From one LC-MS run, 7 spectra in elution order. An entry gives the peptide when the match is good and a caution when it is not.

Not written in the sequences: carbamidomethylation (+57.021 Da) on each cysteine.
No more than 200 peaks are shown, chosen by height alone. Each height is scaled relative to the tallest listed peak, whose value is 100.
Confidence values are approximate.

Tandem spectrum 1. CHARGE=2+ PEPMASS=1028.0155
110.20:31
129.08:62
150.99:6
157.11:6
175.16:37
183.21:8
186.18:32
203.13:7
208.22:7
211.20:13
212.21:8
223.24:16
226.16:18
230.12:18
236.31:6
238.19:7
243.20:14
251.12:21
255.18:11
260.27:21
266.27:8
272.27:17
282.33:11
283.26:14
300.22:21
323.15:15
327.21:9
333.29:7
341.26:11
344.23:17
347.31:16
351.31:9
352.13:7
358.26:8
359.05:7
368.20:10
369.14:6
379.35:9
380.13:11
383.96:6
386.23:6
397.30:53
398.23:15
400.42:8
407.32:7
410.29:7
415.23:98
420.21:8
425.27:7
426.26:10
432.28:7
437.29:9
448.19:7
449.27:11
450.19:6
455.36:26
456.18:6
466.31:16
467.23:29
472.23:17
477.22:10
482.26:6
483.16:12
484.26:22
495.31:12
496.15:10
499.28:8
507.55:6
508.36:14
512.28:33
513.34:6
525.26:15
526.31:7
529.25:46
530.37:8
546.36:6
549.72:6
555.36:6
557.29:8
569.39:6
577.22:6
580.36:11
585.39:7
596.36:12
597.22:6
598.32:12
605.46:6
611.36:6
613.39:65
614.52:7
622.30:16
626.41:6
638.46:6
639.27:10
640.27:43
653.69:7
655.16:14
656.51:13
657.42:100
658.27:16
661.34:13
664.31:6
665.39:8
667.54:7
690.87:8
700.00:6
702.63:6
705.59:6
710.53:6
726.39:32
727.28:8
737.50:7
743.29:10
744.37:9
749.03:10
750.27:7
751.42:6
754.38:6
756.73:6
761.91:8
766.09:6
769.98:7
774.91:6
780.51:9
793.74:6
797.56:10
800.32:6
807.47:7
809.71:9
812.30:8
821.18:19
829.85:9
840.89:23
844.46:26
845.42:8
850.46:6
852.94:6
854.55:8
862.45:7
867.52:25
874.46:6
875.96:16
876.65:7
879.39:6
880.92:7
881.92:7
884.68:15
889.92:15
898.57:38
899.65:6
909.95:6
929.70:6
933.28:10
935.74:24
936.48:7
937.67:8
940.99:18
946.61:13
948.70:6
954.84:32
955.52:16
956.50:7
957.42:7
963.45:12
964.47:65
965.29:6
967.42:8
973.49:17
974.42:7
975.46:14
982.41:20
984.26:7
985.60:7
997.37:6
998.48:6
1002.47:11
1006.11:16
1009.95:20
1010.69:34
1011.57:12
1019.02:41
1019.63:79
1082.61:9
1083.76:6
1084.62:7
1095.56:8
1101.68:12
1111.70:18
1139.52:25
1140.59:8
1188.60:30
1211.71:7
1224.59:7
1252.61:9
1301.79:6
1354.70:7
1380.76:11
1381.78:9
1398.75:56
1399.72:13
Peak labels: y2 +LK = 260.27, y3 +H = 397.30, y4 +Q = 525.26, y5 +W(+31.99) = 743.29, y6 +T = 844.46, y7 +E = 973.49, y8 +Q = 1101.68, y9 +S = 1188.60, y10 +L = 1301.79, y11 +P = 1398.75, y15(2+) = 935.74, b2 +GK = 186.18, b3 +N = 300.22, b4 +D = 415.23, b5 +N = 529.25, b6 +K = 657.42, b7 +P = 754.38, b8 +L = 867.52, b10 +SQ = 1082.61, b11 +E = 1211.71, b15(2+) = 898.57, y1-H2O = 129.08, y2-NH3 = 243.20, y4-NH3 = 508.36, y7-H2O = 955.52, y8-NH3 = 1084.62, y11-H2O = 1380.76, b3-NH3 = 283.26, b5-NH3 = 512.28, b6-H2O = 639.27, b6-NH3 = 640.27, b8-NH3 = 850.46, b9-H2O = 936.48, a3 = 272.27, a7 or y5-NH3 = 726.39, prec-H2O(2+) = 1019.02, imm H = 110.20, b5-NH3 isotope = 513.34, y4 isotope = 526.31, b5 isotope = 530.37, b6 isotope = 658.27, y6 isotope = 845.42, y7 isotope = 974.42, b10 isotope = 1083.76, y11-H2O isotope = 1381.78, y11 isotope = 1399.72
ID: GKNDNKPLSQETW(+31.99)QHLK (fairly high)
Elemental formula: C88H139N27O30
Bond coverage: 14 of 16
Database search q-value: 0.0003

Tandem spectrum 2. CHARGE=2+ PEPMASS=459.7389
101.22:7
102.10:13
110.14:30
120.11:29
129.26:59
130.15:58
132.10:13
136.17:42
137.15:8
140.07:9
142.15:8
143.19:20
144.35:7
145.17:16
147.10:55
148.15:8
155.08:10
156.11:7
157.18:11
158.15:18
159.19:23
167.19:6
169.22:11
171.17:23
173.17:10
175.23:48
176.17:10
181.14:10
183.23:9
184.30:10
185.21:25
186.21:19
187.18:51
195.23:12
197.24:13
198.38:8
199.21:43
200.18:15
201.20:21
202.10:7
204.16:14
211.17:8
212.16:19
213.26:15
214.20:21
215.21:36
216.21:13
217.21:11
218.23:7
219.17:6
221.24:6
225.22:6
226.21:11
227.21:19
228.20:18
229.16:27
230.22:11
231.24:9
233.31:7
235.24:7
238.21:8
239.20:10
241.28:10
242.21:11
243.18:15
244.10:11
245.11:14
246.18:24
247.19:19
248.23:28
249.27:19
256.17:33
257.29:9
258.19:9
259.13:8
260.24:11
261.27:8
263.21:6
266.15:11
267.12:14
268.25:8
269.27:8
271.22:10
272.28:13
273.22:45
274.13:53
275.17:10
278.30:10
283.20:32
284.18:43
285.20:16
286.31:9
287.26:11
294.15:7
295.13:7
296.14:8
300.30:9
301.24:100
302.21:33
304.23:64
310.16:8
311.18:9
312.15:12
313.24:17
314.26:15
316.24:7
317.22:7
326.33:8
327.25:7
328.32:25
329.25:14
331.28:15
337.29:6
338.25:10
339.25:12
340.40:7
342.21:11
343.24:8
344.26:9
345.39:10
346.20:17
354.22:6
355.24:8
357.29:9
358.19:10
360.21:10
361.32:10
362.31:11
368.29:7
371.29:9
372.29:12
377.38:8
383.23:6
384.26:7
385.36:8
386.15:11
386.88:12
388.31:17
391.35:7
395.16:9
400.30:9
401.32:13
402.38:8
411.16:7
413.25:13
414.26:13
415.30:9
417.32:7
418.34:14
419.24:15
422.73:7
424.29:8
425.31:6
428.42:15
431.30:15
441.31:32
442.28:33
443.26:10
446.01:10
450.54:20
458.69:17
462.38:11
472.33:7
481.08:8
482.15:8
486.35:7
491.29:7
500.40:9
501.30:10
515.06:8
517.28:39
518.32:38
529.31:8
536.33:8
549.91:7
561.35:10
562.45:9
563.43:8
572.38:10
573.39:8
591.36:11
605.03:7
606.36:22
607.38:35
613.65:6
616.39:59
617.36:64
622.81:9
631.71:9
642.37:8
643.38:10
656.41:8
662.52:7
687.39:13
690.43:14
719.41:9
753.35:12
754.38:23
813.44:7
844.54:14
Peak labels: y1 +K = 147.10, y4 +AAE = 418.34, y6 +KA = 617.36, b1 +(+26.02)-Q = 155.08, b4 +M(+15.99)KA = 501.30, b5 +A = 572.38, b6 +A = 643.38, b2-H2O = 284.18, b3-NH3 = 413.25, a2 = 274.13
ID: (+26.02)-QM(+15.99)KAAAEK (medium)

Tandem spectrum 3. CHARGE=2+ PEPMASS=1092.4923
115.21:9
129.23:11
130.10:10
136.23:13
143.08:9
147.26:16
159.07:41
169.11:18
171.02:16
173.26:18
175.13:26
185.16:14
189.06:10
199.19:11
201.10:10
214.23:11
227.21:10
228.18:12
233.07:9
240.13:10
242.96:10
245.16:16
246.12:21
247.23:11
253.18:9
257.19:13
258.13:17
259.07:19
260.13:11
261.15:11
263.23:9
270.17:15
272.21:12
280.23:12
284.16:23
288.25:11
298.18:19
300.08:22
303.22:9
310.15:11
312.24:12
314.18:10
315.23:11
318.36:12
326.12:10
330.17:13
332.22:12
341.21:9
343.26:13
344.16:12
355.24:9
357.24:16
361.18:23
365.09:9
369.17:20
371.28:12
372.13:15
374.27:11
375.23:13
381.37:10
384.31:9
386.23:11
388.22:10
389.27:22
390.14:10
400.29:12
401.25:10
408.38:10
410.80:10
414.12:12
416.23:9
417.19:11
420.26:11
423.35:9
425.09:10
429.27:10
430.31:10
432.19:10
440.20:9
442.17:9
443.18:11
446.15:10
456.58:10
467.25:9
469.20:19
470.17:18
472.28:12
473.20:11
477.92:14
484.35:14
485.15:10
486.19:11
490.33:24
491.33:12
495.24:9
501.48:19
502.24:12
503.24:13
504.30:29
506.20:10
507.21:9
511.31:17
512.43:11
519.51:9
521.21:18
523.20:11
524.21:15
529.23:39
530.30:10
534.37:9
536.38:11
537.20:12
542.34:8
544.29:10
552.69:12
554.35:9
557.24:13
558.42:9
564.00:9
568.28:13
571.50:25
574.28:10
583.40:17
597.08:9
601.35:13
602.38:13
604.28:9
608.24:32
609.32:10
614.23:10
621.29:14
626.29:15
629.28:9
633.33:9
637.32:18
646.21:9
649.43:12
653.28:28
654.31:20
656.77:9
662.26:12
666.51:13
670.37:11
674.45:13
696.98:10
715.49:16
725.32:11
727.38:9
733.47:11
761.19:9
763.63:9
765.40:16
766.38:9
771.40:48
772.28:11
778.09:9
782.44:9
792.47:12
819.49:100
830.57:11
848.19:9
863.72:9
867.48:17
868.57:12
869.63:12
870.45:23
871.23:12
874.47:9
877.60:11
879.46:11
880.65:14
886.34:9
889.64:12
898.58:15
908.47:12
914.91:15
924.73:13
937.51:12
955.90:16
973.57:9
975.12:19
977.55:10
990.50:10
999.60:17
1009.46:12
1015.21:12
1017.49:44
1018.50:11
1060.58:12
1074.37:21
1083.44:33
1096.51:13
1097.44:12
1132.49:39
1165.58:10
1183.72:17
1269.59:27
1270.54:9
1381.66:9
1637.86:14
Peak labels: y1 +R = 175.13, y2 +Q = 303.22, y3 +W(+31.99) = 521.21, y4 +S = 608.24, y5 +Y = 771.40, y6 +V = 870.45, y7 +F = 1017.49, y8 +D = 1132.49, y9 +H = 1269.59, y13 = 1637.86, y13(2+) = 819.49, b4 = 446.15, y3-H2O = 503.24, b5-H2O = 529.23, b6-H2O = 626.29, b7-H2O = 725.32, a2 = 246.12, a3 = 361.18, prec-H2O(2+) = 1083.44, b5-H2O isotope = 530.30, y4 isotope = 609.32, y5 isotope = 772.28, y7 isotope = 1018.50, y9 isotope = 1270.54
ID: WSDGTPVTAHDFVYSW(+31.99)QR (fairly high)
Elemental formula: C99H134N26O31
Bond coverage: 11 of 17
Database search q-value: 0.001

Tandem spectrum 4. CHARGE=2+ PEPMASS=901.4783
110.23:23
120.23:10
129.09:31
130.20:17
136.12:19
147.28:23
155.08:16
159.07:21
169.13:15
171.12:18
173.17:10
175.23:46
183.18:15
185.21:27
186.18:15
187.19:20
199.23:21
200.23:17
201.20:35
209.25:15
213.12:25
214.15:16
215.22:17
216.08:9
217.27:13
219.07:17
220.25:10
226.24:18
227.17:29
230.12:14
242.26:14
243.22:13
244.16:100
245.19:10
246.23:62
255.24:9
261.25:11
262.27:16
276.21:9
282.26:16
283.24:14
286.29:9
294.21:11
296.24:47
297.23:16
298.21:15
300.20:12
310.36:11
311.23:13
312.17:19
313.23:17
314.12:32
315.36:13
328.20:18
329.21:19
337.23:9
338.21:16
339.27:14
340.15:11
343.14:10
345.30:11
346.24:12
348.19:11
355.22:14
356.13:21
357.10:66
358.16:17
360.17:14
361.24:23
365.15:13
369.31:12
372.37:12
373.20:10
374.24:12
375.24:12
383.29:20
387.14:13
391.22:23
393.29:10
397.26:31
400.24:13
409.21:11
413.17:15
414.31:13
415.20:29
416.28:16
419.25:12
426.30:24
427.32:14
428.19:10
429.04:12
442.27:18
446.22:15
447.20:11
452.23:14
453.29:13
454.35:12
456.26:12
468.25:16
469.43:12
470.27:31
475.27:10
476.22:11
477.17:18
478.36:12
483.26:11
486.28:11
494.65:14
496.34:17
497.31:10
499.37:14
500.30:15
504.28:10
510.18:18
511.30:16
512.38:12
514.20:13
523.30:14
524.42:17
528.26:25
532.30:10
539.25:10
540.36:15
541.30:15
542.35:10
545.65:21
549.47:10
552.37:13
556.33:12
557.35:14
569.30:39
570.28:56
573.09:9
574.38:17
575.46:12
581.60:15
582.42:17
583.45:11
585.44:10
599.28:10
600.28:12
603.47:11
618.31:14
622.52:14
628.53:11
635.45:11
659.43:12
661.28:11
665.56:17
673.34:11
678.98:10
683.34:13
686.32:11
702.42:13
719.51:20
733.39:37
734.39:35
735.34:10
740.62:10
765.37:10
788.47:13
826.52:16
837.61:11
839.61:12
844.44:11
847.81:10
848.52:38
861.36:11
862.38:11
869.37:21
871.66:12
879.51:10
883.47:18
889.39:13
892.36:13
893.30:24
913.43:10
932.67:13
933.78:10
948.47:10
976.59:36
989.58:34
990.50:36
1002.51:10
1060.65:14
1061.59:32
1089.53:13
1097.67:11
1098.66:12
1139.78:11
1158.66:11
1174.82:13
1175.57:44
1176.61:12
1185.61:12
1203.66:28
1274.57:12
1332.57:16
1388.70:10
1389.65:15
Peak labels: y1 +R = 175.23, y2 +A = 246.23, y3 +N = 360.17, y4 +Y = 523.30, y6 +PL = 733.39, y9 +GAQ(+0.98) = 990.50, y10 +A = 1061.59, y11 +N = 1175.57, y13 +DV = 1389.65, b2 +LS = 201.20, b3 +I = 314.12, b5 +VD = 528.26, y7-H2O = 844.44, b2-H2O = 183.18, b3-H2O = 296.24, a2 = 173.17, a3 = 286.29, a5 = 500.30, imm Y = 136.12, y11 isotope = 1176.61
ID: LSIVDVNAGAQ(+0.98)PLYNAR (medium); else LSIVDVNAGAQPLYN(+0.98)AR (very low); else LSIVDVN(+0.98)AGAQPLYNAR (very low)

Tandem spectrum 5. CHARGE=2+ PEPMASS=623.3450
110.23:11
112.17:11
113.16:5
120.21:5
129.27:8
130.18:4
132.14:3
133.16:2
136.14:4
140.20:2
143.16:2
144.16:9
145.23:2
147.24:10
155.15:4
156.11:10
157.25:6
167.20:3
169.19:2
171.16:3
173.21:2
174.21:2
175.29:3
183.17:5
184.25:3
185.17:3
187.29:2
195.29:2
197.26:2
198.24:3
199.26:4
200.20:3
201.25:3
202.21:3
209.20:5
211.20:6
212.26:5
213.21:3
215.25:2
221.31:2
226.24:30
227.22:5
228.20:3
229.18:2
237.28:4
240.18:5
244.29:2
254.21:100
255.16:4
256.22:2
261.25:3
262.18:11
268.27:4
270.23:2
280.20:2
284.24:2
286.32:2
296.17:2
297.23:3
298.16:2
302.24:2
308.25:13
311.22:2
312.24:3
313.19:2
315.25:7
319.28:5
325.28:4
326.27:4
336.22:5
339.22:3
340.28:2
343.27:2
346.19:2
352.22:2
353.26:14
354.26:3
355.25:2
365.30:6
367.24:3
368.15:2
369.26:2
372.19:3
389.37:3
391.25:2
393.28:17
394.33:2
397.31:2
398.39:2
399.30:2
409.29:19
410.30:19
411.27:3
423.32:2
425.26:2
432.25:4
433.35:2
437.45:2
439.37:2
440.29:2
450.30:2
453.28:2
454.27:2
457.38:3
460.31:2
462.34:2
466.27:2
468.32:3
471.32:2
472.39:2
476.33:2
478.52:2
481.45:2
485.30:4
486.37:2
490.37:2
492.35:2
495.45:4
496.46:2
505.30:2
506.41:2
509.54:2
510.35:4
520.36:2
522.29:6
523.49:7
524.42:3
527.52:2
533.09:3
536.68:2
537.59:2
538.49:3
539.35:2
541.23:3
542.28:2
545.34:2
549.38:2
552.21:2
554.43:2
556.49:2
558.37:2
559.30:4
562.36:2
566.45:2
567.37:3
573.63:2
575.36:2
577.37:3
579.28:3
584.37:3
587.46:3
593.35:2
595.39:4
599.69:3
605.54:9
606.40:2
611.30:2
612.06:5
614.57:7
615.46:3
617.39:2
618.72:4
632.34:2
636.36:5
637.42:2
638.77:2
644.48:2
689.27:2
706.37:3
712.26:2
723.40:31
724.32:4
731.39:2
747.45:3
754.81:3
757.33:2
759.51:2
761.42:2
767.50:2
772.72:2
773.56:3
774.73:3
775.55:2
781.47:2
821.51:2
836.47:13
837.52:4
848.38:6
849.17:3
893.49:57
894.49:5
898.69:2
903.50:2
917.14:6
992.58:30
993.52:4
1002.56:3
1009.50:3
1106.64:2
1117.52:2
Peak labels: y1 +K = 147.24, y2 +D = 262.18, y3 +F = 409.29, y4 +I = 522.29, y5 +N = 636.36, y6 +S = 723.40, y7 +I = 836.47, y8 +G = 893.49, y9 +V = 992.58, b1 +(+26.02)-L = 140.20, b2 +N = 254.21, b3 +V = 353.26, b4 +G = 410.30, y1-H2O = 129.27, b3-NH3 = 336.22, b4-NH3 = 393.28, a1 = 112.17, a2 = 226.24, a3 = 325.28, imm F = 120.21, b3 isotope = 354.26, b4-NH3 isotope = 394.33, b4 isotope = 411.27, y5 isotope = 637.42, y8 isotope = 894.49, y9 isotope = 993.52
ID: (+26.02)-LNVGISNIFDK (fairly high)
Bond coverage: 10 of 10
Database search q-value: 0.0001

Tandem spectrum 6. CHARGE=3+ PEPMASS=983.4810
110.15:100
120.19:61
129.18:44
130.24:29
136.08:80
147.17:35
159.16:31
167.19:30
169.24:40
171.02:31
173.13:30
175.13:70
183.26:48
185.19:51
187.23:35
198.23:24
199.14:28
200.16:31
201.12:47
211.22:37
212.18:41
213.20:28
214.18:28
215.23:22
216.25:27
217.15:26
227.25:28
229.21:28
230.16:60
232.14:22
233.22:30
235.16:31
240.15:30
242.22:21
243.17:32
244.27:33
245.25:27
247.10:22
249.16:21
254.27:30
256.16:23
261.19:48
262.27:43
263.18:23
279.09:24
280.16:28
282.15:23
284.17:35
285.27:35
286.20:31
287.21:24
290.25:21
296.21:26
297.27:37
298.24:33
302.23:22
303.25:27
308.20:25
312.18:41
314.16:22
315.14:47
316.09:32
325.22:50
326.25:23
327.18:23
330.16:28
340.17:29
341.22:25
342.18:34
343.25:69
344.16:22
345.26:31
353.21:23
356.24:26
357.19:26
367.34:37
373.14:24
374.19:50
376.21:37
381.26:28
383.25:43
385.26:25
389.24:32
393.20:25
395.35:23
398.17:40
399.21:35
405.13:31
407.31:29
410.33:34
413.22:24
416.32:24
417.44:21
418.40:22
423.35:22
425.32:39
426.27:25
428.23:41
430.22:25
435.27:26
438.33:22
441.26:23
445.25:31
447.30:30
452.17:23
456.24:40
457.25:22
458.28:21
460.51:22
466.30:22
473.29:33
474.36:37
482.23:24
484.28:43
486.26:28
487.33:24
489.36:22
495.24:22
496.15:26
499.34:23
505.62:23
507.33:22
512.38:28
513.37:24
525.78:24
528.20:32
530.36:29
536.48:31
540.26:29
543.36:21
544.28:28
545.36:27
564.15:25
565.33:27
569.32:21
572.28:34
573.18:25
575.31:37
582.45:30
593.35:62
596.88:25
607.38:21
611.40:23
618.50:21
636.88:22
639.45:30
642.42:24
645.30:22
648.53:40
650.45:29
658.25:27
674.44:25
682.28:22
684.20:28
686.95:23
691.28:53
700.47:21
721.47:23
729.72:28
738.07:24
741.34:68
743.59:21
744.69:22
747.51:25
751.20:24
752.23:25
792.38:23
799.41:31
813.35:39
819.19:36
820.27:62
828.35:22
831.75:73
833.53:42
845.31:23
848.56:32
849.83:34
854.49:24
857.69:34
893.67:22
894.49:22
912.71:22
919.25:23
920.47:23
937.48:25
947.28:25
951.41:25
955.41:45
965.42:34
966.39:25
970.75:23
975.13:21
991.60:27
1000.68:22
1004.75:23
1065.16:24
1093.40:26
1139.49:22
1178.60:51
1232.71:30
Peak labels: y1 +R = 175.13, y2 +W(+31.99) = 393.20, y4 +GG = 507.33, y6 +FS = 741.34, y10 = 1139.49, y14(2+) = 833.53, y17(2+) +SND = 991.60, y18(2+) +F = 1065.16, b3 +AAS = 230.16, b4 +L = 343.25, b5 +L = 456.24, b6 +H = 593.35, b7 +G = 650.45, b10(2+) +LGF = 484.28, b13(2+) +SND = 642.42, b5-H2O = 438.33, imm H = 110.15, imm F = 120.19
ID: AASLLHGLGFSNDQLERPVSDFSGGW(+31.99)R (medium)

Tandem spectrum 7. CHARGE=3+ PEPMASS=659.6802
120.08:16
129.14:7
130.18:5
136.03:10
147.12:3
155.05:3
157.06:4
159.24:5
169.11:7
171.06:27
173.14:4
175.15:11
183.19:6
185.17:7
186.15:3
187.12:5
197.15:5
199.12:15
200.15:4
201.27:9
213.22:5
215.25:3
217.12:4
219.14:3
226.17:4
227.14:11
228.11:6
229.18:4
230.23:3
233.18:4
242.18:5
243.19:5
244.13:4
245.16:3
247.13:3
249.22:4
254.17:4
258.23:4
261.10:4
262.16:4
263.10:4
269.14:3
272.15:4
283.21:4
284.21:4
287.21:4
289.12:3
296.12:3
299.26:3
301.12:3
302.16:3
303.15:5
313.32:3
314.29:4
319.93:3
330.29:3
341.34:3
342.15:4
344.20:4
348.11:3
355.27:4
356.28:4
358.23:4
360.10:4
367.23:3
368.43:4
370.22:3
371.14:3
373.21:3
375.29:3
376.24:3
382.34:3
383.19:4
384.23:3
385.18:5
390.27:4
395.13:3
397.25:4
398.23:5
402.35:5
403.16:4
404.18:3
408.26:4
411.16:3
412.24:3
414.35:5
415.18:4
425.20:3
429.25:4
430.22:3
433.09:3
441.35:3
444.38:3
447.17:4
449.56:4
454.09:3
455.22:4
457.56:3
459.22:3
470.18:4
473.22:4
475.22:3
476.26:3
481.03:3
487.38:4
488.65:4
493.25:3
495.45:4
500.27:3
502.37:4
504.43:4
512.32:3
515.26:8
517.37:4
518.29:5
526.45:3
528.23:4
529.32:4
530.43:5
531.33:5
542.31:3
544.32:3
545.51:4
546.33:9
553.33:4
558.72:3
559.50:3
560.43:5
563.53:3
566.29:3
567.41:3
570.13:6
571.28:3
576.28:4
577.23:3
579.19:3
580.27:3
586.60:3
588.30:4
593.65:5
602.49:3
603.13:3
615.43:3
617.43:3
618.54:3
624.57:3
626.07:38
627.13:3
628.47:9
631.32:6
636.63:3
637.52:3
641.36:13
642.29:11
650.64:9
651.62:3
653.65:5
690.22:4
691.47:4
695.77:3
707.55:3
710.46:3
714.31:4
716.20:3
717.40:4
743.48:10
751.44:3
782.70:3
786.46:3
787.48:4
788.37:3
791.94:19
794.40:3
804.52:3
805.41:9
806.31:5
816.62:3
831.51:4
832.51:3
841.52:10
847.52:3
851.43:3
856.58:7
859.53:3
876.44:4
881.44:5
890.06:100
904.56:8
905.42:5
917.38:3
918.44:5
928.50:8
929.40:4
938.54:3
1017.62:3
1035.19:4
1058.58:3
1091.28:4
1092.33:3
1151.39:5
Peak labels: y1 +R = 175.15, y4 +LIN = 515.26, y5 +L = 628.47, y6 +D = 743.48, y7 +L = 856.58, y13(2+) = 791.94, y14(2+) +V = 841.52, y15(2+) +P = 890.06, b2 +TP = 199.12, b7 = 710.46, a2 = 171.06, imm F = 120.08
ID: TPPVGEEEFLLDLLINR and a sodium ion in place of a proton (+21.982 Da), position not fixed by the fragments (fairly high)

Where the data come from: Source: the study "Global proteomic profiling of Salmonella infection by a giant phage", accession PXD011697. Experimental condition: organism: Salmonella enterica serovar Typhimurium; material: cells; medium: M9CA medium with glucose. Proteins were digested with trypsin. Instrument of acquisition: Orbitrap Fusion Lumos. Fragments were measured at unit resolution, so match them within 0.5 m/z.